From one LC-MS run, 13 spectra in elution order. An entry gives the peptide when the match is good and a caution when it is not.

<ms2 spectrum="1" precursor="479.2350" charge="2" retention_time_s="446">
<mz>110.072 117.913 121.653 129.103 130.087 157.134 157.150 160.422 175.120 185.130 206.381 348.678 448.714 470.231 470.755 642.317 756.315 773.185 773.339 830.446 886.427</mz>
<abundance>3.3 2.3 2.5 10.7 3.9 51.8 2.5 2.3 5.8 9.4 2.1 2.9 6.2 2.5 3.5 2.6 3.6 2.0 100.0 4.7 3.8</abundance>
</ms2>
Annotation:
  175.120 y1 +R
  773.339 y6
  886.427 y7 +I
  185.130 b2 +AI
  756.315 y6-17
  157.134 a2
  470.231 p-18(2+)
  110.072 H immonium
Top candidate: AIHMESNR - probable
Elemental formula: C38H64N14O13S | Mass error: +5.9 ppm | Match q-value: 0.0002 | Protein's organism: Acididesulfobacillus acetoxydans | Order taken from the database: H3-N7

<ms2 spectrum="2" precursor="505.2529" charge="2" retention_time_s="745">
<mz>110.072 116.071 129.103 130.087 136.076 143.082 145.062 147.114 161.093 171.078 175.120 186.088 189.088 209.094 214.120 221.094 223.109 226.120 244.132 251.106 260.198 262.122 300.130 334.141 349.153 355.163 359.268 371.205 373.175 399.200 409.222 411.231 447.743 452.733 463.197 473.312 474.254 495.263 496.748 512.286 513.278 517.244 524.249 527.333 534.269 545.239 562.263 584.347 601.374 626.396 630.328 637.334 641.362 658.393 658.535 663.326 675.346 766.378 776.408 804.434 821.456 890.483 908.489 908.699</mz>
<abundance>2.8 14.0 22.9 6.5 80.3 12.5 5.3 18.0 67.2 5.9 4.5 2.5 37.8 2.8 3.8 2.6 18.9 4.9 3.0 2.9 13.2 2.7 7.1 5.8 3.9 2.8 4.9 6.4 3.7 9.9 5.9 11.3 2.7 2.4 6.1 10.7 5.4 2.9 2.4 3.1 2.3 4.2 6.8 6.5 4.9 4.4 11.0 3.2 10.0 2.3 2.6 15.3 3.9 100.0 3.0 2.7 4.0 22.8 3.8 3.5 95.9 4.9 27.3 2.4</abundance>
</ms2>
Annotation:
  175.120 y1 +R
  409.222 y3 +FS
  524.249 y4 +D
  637.334 y5 +L
  766.378 y6 +E
  447.743 y7(2+) +K
  244.132 b2 +DK
  373.175 b3 +E
  226.120 b2-18
  355.163 b3-18
Top candidate: DKELDFSR - probable
Elemental formula: C43H68N12O16 | Mass error: +3.6 ppm | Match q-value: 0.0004 | Protein's organism: Acididesulfobacillus acetoxydans | Order taken from the database: F6-S7

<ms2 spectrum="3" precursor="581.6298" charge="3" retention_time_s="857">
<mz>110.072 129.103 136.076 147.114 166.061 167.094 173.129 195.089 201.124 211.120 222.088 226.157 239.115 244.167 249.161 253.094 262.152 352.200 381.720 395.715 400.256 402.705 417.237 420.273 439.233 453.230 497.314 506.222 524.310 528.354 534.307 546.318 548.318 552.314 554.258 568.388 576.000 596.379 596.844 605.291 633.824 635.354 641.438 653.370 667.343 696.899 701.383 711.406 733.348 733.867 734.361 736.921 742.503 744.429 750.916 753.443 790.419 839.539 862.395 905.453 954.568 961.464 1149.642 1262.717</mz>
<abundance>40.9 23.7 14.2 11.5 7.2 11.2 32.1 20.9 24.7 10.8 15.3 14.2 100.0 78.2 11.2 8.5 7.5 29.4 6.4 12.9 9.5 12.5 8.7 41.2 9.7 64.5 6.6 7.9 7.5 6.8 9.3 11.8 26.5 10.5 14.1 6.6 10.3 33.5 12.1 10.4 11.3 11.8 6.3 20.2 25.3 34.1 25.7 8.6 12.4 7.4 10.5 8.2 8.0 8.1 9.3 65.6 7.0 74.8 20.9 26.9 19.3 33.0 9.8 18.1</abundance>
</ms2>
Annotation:
  633.824 y11(2+)
  733.867 y13(2+) +AE
  249.161 a2
  110.072 H immonium
  136.076 Y immonium
Top candidate: YLAEHGAELGQHVYR - possible
Likely co-fragmented peptide: THLSLTHDPTLKGVPK/3 at m/z 582.00, with y1 147.114, b2 239.115, y2 244.167, b3 352.200, y4 400.256, b4 439.233, y5 528.354, b5 552.314, y6 641.438, b7 790.419, y8 839.539, b8 905.453, y9 954.568

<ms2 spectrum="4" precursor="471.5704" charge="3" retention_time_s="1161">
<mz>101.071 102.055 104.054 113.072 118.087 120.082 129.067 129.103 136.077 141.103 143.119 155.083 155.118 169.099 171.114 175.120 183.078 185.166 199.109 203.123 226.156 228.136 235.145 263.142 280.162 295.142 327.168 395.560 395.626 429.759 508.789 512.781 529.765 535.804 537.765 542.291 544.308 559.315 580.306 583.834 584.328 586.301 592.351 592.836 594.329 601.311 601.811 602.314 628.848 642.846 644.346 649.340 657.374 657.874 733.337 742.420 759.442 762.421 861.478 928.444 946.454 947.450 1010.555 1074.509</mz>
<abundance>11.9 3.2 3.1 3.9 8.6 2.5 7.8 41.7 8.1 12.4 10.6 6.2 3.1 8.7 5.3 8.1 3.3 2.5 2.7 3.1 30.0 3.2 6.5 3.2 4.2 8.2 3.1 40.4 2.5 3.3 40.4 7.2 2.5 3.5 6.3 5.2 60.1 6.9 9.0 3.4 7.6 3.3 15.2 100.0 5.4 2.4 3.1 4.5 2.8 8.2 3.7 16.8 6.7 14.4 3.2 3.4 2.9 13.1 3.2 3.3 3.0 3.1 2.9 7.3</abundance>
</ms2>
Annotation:
  649.340 y6
  762.421 y7 +I
  861.478 y8 +V
  512.781 y9(2+) +Y
  129.103 y1-18
  183.078 b2-18
  102.055 a1
  104.054 M immonium
  136.077 Y immonium
Top candidate: EAGMYVIGMGEKK - probable
Elemental formula: C61H101N15O19S2 | Mass error: +3.8 ppm | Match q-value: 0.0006 | Protein's organism: Acididesulfobacillus acetoxydans | Order taken from the database: E1-M4, G8-K13

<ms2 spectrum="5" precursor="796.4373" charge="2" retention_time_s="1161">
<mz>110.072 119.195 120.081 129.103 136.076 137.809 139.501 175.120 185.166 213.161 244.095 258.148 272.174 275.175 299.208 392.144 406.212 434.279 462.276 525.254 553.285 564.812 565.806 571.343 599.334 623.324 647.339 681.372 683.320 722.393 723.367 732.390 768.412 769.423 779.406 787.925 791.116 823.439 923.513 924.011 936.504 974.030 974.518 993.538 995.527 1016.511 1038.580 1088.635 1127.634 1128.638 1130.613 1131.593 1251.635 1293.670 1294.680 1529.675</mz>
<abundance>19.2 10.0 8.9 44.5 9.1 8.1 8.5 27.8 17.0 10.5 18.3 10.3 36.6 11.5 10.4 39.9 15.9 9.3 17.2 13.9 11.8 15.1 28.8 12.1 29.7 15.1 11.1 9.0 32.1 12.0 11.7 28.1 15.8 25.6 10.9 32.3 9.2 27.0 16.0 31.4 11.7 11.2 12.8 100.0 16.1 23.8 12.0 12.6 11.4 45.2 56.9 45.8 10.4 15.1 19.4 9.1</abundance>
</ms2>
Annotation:
  175.120 y1 +R
  623.324 y5
  722.393 y6 +V
  823.439 y7 +T
  993.538 y9 +GL
  1130.613 y10 +H
  565.806 y10(2+)
  1293.670 y11 +Y
  647.339 y11(2+)
  732.390 y13(2+) +GI
  299.208 b3 +KGI
  462.276 b4 +Y
  599.334 b5 +H
  434.279 a4
  571.343 a5
  787.925 p-17(2+)
  110.072 H immonium
  136.076 Y immonium
  1294.680 y11 M+1
Top candidate: KGIYHGLTVYGVER - confident
Elemental formula: C73H114N20O20 | Mass error: +5.2 ppm | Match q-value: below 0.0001 | Protein's organism: Acididesulfobacillus acetoxydans | Order taken from the database: G2-I3, G6-L7, Y10-E13

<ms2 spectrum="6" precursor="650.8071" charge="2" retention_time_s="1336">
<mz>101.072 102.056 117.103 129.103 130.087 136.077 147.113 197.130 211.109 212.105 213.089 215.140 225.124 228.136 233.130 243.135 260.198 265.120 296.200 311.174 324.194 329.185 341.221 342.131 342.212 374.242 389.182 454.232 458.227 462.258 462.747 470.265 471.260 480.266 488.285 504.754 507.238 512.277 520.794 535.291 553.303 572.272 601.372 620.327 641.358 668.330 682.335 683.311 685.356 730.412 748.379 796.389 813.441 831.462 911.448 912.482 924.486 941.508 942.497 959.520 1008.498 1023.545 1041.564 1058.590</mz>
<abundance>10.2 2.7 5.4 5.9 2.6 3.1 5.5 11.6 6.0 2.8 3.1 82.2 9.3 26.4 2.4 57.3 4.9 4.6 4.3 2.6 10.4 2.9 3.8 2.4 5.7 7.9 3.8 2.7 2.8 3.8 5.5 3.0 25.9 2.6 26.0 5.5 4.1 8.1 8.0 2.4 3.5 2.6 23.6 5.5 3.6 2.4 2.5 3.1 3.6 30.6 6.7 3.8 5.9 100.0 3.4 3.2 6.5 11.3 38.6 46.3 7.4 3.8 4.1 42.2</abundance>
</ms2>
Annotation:
  507.238 y5
  620.327 y6 +L
  748.379 y7 +Q
  911.448 y8 +Y
  1008.498 y9 +P
  504.754 y9(2+)
  102.056 a1
  265.120 a2
  101.072 Q immonium
  136.077 Y immonium
Top candidate: EYPYQLSGGMR - probable
Elemental formula: C57H85N15O18S | Mass error: +6.1 ppm | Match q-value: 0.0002 | Protein's organism: Acididesulfobacillus acetoxydans | Order taken from the database: E1-Y2, S7-R11
Likely co-fragmented peptide: EIVQTEINNLK/2 at m/z 650.87, with y1 147.113, b2 243.135, y2 260.198, y3 374.242, b4 470.265, y4 488.285, y5 601.372, y6 730.412, b7 813.441, y7 831.462, y8 959.520, y9 1058.590

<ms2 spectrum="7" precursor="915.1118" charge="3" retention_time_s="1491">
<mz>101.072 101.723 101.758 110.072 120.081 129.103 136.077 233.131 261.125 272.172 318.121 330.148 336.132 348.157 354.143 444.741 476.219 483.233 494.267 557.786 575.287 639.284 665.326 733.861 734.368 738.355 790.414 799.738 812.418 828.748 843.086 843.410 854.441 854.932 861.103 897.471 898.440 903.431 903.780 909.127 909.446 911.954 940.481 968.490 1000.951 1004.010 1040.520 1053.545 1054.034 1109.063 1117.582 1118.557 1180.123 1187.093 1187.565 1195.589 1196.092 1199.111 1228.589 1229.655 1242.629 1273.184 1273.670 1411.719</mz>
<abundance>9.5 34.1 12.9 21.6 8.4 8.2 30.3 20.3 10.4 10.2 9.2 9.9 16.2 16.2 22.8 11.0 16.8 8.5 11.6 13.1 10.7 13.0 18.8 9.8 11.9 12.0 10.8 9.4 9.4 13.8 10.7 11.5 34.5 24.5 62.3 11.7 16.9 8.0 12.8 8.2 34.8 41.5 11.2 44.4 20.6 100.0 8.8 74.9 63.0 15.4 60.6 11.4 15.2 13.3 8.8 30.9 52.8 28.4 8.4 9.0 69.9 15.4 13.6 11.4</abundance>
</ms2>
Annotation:
  272.172 y2 +PR
  812.418 y6
  940.481 y7 +Q
  1411.719 y12
  1195.589 y20(2+)
  843.086 y21(3+) +H
  354.143 b3 +ESH
  336.132 b3-18
  101.072 Q immonium
  110.072 H immonium
  120.081 F immonium
  136.077 Y immonium
  1196.092 y20(2+) M+1
Top candidate: ESHPDVQNVYYGTANKQMFVYPR - possible

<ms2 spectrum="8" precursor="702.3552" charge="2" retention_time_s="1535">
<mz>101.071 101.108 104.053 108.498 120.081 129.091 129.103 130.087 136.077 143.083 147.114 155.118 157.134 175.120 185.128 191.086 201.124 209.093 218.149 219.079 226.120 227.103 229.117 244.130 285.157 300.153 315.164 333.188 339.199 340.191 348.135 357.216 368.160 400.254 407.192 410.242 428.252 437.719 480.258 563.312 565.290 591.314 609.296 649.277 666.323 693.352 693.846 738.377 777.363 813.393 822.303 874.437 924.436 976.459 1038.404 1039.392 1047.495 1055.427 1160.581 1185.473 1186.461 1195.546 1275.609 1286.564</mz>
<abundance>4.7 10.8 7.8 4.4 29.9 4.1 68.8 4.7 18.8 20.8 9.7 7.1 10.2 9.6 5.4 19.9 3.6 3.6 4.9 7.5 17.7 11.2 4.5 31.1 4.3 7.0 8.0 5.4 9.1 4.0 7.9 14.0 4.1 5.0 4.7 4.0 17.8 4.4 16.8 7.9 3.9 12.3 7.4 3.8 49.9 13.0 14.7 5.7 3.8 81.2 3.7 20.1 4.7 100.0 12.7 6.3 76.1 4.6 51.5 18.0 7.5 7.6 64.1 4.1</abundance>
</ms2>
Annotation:
  175.120 y1 +R
  333.188 y3 +GT
  480.258 y4 +F
  609.296 y5 +E
  666.323 y6 +G
  813.393 y7 +F
  976.459 y8 +Y
  1047.495 y9 +A
  1160.581 y10 +L
  1275.609 y11 +D
  244.130 b2 +KD
  357.216 b3 +L
  428.252 b4 +A
  591.314 b5 +Y
  738.377 b6 +F
  226.120 b2-18
  227.103 b2-17
  339.199 b3-18
  340.191 b3-17
  410.242 b4-18
  101.108 a1
  400.254 a4
  693.352 p-18(2+)
  693.846 p-17(2+)
  157.134 int. LA-28
  185.128 int. LA
  201.124 int. DL-28
  229.117 int. DL
  368.160 int. YFG
  120.081 F immonium
  136.077 Y immonium
Top candidate: KDLAYFGEFGTR - confident
Elemental formula: C65H94N16O19 | Mass error: +5.5 ppm | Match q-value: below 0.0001 | Protein's organism: Acididesulfobacillus acetoxydans | Order taken from the database: G10-T11

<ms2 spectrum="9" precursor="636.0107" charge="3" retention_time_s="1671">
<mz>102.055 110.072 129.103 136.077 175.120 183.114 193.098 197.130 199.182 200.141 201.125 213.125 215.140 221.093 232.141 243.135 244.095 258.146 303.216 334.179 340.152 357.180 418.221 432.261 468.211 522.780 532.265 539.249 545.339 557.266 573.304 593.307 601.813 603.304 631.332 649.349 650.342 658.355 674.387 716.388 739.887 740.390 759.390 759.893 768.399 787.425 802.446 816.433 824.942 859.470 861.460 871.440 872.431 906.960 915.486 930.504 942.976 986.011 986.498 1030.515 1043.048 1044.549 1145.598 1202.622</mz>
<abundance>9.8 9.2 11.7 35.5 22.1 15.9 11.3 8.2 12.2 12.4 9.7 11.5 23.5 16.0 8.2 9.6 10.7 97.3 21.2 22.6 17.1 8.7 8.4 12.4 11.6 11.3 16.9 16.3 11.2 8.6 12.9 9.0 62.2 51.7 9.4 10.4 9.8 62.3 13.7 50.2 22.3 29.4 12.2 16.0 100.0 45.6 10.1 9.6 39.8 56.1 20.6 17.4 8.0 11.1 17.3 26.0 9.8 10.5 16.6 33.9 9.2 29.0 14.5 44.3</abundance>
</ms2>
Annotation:
  175.120 y1 +R
  303.216 y2 +K
  432.261 y3 +E
  545.339 y4 +I
  674.387 y5 +E
  802.446 y6 +Q
  859.470 y7 +G
  930.504 y8 +A
  1044.549 y9 +N
  522.780 y9(2+)
  1145.598 y10 +T
  573.304 y10(2+)
  1202.622 y11 +G
  601.813 y11(2+)
  658.355 y12(2+) +L
  739.887 y13(2+) +Y
  768.399 y14(2+) +G
  824.942 y15(2+) +L
  258.146 b3 +SGL
  649.349 y12-18(2+)
  759.390 y14-18(2+)
  759.893 y14-17(2+)
  816.433 y15-17(2+)
  193.098 int. GY-28
  215.140 int. EI-28
  221.093 int. GY
  243.135 int. EI
  334.179 int. LGY
  102.055 E immonium
  136.077 Y immonium
  740.390 y13(2+) M+1
Top candidate: SGLLGYLGTNAGQEIEKR - confident
Elemental formula: C82H136N24O28 | Mass error: +7.7 ppm | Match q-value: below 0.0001 | Protein's organism: Acididesulfobacillus acetoxydans | Order taken from the database: S1-L3

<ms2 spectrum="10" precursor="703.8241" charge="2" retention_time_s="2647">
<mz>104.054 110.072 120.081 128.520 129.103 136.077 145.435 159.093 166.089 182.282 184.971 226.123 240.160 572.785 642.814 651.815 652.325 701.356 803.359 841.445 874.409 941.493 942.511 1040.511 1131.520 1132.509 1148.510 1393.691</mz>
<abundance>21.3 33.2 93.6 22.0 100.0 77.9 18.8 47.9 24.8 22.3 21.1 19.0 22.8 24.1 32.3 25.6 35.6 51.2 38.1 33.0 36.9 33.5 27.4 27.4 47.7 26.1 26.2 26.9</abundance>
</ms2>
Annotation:
  701.356 y5
  120.081 F immonium
  136.077 Y immonium
Top candidate: FAGEEDGYIYSR - possible

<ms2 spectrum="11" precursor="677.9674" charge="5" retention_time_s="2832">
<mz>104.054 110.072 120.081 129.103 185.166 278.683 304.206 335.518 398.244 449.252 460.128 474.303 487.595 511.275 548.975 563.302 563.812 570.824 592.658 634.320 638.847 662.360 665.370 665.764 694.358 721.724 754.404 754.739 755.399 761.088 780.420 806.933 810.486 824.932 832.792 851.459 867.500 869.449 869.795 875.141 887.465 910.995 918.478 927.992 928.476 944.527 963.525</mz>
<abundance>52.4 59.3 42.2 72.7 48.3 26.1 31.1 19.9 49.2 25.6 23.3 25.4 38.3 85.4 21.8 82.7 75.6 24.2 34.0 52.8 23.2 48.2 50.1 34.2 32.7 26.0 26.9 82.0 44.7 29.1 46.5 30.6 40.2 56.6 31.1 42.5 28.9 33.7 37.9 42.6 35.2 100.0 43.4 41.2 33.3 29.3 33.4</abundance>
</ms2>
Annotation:
  398.244 y4
  810.486 y8
  806.933 y15(2+)
  927.992 y17(2+) +LE
  963.525 y18(2+) +A
  754.404 y21(3+) +PTH
  449.252 b8(2+)
  563.302 b10(2+) +LD
  662.360 b12(2+) +PT
  487.595 b13(3+) +H
  511.275 b14(3+) +A
  548.975 b15(3+) +L
  887.465 b16(2+) +E
  129.103 y1-18
  104.054 M immonium
  110.072 H immonium
  120.081 F immonium
Top candidate: GRPKPVFDLDPTHALELIADM(ox)DKGLEIPGPK - probable
Elemental formula: C152H245N39O46S | Mass error: +7.5 ppm | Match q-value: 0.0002 | Protein's organism: Acididesulfobacillus acetoxydans | Order taken from the database: G1-D8, L9-D10, P11-T12, L17-K23, G24-I27, P28-K31

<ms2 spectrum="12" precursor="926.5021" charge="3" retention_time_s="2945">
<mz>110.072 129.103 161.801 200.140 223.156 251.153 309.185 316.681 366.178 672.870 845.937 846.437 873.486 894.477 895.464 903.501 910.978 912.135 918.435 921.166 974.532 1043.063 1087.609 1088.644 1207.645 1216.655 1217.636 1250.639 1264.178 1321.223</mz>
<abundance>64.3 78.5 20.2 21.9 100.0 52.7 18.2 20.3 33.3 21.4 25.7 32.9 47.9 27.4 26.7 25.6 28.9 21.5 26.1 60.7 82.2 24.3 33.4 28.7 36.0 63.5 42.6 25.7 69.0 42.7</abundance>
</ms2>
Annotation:
  873.486 y8
  974.532 y9 +T
  1087.609 y10 +I
  1216.655 y11 +E
  672.870 y12(2+) +K
  1264.178 y23(2+)
  251.153 b2 +HI
  366.178 b3 +D
  894.477 b8
  845.937 b15(2+)
  223.156 a2
  200.140 int. AK
  110.072 H immonium
  846.437 b15(2+) M+1
Top candidate: HIDLNTLSPEEIAKEITSAQAVLER - probable
Elemental formula: C120H201N33O42 | Mass error: +8.6 ppm | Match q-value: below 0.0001 | Protein's organism: Acididesulfobacillus acetoxydans | Order taken from the database: H1-I2, L4-S8, P9-A13, S18-R25

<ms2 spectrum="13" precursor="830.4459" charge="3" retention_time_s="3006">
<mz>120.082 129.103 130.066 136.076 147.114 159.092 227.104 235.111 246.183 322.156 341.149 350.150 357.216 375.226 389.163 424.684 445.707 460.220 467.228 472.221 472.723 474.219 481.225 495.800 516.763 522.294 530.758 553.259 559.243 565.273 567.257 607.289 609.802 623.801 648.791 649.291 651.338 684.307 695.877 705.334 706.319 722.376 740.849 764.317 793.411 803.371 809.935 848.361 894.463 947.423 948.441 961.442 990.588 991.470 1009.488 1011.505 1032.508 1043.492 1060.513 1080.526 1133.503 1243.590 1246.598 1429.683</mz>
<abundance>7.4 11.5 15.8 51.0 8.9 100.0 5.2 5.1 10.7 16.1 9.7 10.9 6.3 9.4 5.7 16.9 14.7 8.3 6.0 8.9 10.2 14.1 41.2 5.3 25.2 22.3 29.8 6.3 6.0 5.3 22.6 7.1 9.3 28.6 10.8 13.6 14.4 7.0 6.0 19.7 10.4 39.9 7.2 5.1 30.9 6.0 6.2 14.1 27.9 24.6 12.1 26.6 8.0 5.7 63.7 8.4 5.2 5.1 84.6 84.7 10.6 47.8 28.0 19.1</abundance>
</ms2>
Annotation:
  990.588 y9
  495.800 y9(2+)
  695.877 y13(2+)
  809.935 y15(2+) +LD
  120.082 F immonium
Top candidate: GEDPFILVLDGVEDPHNLGALLR - possible
Likely co-fragmented peptide: IPENPHDSAVWYADTAAEFEVK/3 at m/z 830.40, with y1 147.114, y2 246.183, y3 375.226, y4 522.294, y5 651.338, y6 722.376, y7 793.411, b7 803.371, y8 894.463, b9 961.442, y9 1009.488, b10 1060.513, y10 1080.526, y11 1243.590, b11 1246.598

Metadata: Organism(s): Acididesulfobacillus acetoxydans. The sample: strain: DSM 29876; material: cells; medium: anoxic basal medium with glycerol and yeast extract; time: mid-exponential phase; treatment: nitrate as electron acceptor (20 mM nitrate). Digestion: trypsin. MS instrument: Orbitrap Exploris 480 | fragmentation: HCD.